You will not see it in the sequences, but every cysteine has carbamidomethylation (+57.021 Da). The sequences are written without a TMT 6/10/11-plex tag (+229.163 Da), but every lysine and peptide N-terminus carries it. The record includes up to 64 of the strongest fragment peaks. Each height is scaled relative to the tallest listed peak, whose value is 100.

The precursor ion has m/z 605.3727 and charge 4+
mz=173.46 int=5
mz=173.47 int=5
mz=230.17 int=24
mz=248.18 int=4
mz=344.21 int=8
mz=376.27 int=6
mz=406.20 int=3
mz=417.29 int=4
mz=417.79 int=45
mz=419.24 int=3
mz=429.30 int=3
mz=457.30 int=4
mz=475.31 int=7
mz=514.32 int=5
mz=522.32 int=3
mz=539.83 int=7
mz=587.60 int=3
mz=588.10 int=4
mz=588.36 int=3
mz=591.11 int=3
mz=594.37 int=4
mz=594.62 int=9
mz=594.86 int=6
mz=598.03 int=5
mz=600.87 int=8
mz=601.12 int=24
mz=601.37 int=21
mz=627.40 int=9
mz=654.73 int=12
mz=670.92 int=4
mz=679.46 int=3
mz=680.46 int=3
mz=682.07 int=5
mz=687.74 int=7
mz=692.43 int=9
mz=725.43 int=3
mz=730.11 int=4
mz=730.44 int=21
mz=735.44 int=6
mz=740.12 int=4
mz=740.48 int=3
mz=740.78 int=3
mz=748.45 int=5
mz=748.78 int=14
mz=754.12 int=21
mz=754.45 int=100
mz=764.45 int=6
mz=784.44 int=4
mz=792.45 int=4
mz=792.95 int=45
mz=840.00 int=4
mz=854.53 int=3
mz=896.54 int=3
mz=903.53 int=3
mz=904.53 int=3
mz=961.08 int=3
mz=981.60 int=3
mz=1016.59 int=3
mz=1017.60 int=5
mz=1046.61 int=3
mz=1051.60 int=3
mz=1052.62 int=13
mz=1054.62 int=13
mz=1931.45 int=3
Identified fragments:
* 376.27 = y1 +K
* 417.79 = y3²⁺ +TK
* 475.31 = y4²⁺ +D
* 539.83 = y5²⁺ +E
* 522.32 = y7³⁺ +KE
* 840.00 = y8²⁺ +N
* 896.54 = y9²⁺ +L
* 598.03 = y9³⁺
* 981.60 = y11²⁺ +GL
* 654.73 = y11³⁺
* 692.43 = y12³⁺ +L
* 344.21 = b1 +N
* 457.30 = b2 +L
* 514.32 = b3 +G
* 627.40 = b4 +L
* 740.48 = b5 +L
* 854.53 = b6 +N
* 670.92 = b8²⁺ +KE
* 735.44 = b9²⁺ +E
* 792.95 = b10²⁺ +D
* 784.44 = b10-NH3²⁺
* 429.30 = a2
* 600.87 = parent-H2O⁴⁺
* 601.12 = parent-NH3⁴⁺
* 230.17 = intact tag
* 601.37 = parent-NH3⁴⁺ M+1
Sequence: NLGLLNKEEDTKK
Confidence: 0.99
Mods: only the fixed ones
Molecular formula: C96[13C]16H192N22[15N]4O31
Calculated mass: 2417.4665 Da
Share of listed intensity explained: 47%
Backbone bonds with an ion: 10 of 12
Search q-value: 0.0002
Species: Chaetomium thermophilum

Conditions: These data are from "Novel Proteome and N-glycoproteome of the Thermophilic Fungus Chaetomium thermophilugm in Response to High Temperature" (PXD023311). The specimen is from Thermochaetoides thermophila. Proteins were proteolysed with trypsin. Fragment spectra were generated by HCD and measured on Q Exactive Plus.